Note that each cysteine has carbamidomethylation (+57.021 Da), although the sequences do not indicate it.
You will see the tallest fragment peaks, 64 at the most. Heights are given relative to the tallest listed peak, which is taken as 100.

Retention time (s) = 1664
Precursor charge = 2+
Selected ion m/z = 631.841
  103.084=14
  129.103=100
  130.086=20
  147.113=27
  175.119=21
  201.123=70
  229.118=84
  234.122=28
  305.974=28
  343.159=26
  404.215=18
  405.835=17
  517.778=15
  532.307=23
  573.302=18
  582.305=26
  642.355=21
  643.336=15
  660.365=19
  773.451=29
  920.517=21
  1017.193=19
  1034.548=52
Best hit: VENFIQKQEK
Certainty: near certain
Explained intensity: 82%
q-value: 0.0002
Protein: Phosphatidylinositol transfer protein beta isoform (PITPNB, P48739)
Protein positions: 209-218
Taxon: Homo sapiens
Order not fixed by the main ion series: Q8-E9
Labelled peaks: y1+ = 147.11 | y3+ = 404.22 | y4+ = 532.31 | y5+ = 660.37 | y6+ = 773.45 | y7+ = 920.52 | y8+ = 1034.55 | y8++ = 517.78 | y9++ = 582.31 | b2+ = 229.12 | b3+ = 343.16 | y1-H2O+ = 129.10 | y1-NH3+ = 130.09 | y5-H2O+ = 642.36 | y5-NH3+ = 643.34 | y9-H2O++ = 573.30 | a2+ = 201.12

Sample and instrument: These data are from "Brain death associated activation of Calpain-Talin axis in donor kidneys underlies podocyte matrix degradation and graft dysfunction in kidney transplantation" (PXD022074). Source organism: Homo sapiens. Experimental condition: run type: fraction series; material: kidney cortex biopsy, pooled; fraction: gel slice 17. The enzyme used for digestion was trypsin. Measurements were performed with Q Exactive HF as the instrument.